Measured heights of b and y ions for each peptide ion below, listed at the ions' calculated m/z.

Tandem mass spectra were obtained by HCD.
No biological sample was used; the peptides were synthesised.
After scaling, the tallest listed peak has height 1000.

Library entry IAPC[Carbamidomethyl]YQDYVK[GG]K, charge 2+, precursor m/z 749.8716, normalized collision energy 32
{147.1128, 80} y(1) | {185.1284, 80} b(2) |
{389.2507, 250} y(2) | {488.3191, 80} y(3) |
{609.2846, 100} y(8)++ | {651.3824, 150} y(4) |
{657.8110, 1000} y(9)++ | {693.3295, 80} y(10)++ |
{766.4094, 150} y(5) | {894.4680, 150} y(6) |
{1057.5312, 370} y(7) | {1217.5619, 190} y(8) |
{1314.6147, 190} y(9)

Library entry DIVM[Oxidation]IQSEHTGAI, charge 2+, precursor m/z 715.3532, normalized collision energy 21
{132.1019, 35} y(1) | {203.1390, 53} y(2) |
{229.1183, 351} b(2) | {260.1605, 18} y(3) |
{328.1867, 316} b(3) | {361.2082, 88} y(4) |
{475.2221, 544} b(4) | {498.2671, 140} y(5) |
{551.7635, 246} y(10)++ | {585.7766, 18} b(10)++ |
{588.3062, 386} b(5) | {601.2977, 1000} y(11)++ |
{614.2874, 158} b(11)++ | {627.3097, 105} y(6) |
{649.8059, 649} b(12)++ | {714.3417, 456} y(7) |
{716.3647, 193} b(6) | {803.3968, 53} b(7) |
{842.4003, 456} y(8) | {932.4393, 35} b(8) |
{955.4843, 368} y(9) | {1069.4983, 53} b(9) |
{1102.5198, 351} y(10) | {1170.5459, 18} b(10) |
{1201.5881, 105} y(11) | {1227.5674, 35} b(11) |
{1298.6045, 35} b(12)

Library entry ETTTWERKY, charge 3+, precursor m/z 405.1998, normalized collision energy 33
{182.0812, 280} y(1) | {231.0975, 20} b(2) |
{233.6423, 70} y(3)++ | {298.1635, 50} y(4)++ |
{310.1761, 100} y(2) | {391.2032, 580} y(5)++ |
{441.7271, 730} y(6)++ | {466.2773, 290} y(3) |
{492.2509, 290} y(7)++ | {516.7591, 40} b(8)++ |
{542.7747, 20} y(8)++ | {595.3198, 1000} y(4) |
{781.3992, 960} y(5) | {882.4468, 220} y(6) |
{983.4945, 10} y(7)

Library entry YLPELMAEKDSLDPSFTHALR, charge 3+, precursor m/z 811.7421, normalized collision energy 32
{175.1190, 70} y(1) | {277.1547, 110} b(2) |
{288.2030, 40} y(2) | {299.1770, 10} y(5)++ |
{359.2401, 60} y(3) | {372.7112, 30} y(6)++ |
{416.2272, 50} y(7)++ | {464.7536, 630} y(8)++ |
{496.2990, 110} y(4) | {522.2671, 60} y(9)++ |
{597.3467, 150} y(5) | {743.8860, 70} y(13)++ |
{744.4152, 130} y(6) | {808.4073, 50} y(14)++ |
{831.4471, 130} y(7) | {843.9259, 130} y(15)++ |
{909.4462, 170} y(16)++ | {928.4999, 1000} y(8) |
{965.9882, 200} y(17)++ | {1030.5095, 100} y(18)++ |
{1043.5269, 180} y(9) | {1079.0359, 460} y(19)++ |
{1156.6110, 40} y(10) | {1243.6429, 90} y(11) |
{1358.6699, 80} y(12) | {1486.7649, 30} y(13) |
{1505.7192, 30} b(13) | {1615.8075, 10} y(14)

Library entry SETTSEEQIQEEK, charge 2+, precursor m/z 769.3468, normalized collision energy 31
{147.1128, 300} y(1) | {217.0819, 220} b(2) |
{276.1554, 240} y(2) | {318.1296, 100} b(3) |
{405.1980, 330} y(3) | {533.2566, 530} y(4) |
{646.3406, 350} y(5) | {774.3992, 310} y(6) |
{903.4418, 620} y(7) | {1032.4844, 600} y(8) |
{1119.5165, 1000} y(9) | {1220.5641, 390} y(10) |
{1321.6118, 120} y(11)

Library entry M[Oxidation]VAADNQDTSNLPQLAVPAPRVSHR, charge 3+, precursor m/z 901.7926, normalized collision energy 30
{175.1190, 302} y(1) | {247.1111, 524} b(2) |
{318.1482, 587} b(3) | {389.1853, 48} b(4) |
{460.2647, 667} y(8)++ | {509.7989, 206} y(9)++ |
{545.3174, 143} y(10)++ | {714.4152, 1000} y(13)++ |
{770.9572, 238} y(14)++ | {827.9786, 95} y(15)++ |
{871.4946, 333} y(16)++ | {919.5220, 63} y(8) |
{922.0185, 873} y(17)++ | {979.5320, 603} y(18)++ |
{1043.5613, 206} y(19)++ | {1100.5828, 476} y(20)++ |
{1158.0962, 540} y(21)++ | {1193.6147, 635} y(22)++ |
{1229.1333, 651} y(23)++

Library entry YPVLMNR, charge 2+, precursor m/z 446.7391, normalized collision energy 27
{175.1190, 40} y(1) | {261.1234, 170} b(2) |
{289.1619, 30} y(2) | {316.6811, 10} y(5)++ |
{360.1918, 40} b(3) | {365.2074, 1000} y(6)++ |
{420.2024, 170} y(3) | {473.2758, 10} b(4) |
{533.2864, 560} y(4) | {632.3549, 540} y(5) |
{729.4076, 280} y(6)

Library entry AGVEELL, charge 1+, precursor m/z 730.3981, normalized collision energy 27
{132.1019, 90} y(1) | {228.1343, 310} b(3) |
{245.1860, 130} y(2) | {357.1768, 530} b(4) |
{374.2286, 190} y(3) | {486.2195, 1000} b(5) |
{503.2711, 90} y(4) | {599.3035, 990} b(6)